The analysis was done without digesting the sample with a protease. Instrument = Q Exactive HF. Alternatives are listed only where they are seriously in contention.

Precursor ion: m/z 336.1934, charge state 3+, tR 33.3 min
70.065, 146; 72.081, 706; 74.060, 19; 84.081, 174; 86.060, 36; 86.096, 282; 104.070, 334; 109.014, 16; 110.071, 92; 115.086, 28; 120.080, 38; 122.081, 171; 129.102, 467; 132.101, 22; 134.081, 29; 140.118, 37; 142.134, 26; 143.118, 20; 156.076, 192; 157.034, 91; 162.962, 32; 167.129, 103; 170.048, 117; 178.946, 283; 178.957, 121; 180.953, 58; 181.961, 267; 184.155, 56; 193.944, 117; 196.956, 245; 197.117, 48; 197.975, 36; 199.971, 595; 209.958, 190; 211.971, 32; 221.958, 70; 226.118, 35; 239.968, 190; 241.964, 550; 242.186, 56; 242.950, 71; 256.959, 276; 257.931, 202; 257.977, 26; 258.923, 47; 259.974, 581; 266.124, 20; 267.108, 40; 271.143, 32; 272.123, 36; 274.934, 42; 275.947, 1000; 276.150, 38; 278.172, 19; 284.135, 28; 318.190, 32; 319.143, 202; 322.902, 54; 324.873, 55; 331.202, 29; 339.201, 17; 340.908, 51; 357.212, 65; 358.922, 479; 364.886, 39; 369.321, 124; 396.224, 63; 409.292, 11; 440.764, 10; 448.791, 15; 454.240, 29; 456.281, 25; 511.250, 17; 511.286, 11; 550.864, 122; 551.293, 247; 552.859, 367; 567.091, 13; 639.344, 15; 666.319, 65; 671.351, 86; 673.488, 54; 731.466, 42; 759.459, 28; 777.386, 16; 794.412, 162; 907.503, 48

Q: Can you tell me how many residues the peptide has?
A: 9 residues long.

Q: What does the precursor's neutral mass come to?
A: Result 1005.558 Da; calc: (m/z − 1.00728) × 3.

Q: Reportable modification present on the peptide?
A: No, none to report.

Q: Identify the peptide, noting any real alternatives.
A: VLKDPGLQH
Confidence in the match: firm, 99%
Alternatives: none

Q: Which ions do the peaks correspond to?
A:
Imm-P: 70.065
Imm-V: 72.081
Imm-K-NH3: 84.081
Imm-L/I: 86.096
Imm-H: 110.071
y1: 156.076
y2-H2O: 266.124
y2-NH3: 267.108
y5^2+: 276.150
y2: 284.135
y4: 454.240
b4: 456.281
y5: 551.293
y6: 666.319
y7-NH3: 777.386
y7: 794.412
y8: 907.503

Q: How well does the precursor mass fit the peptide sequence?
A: The deviation from the calculated m/z of 336.1942 is -2.3 ppm.

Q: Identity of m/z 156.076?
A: The m/z 156.076 peak is y1, meaning the last residue (H), charge 1+.

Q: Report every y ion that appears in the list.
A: y1, y2, y4, y5, y6, y7 and y8.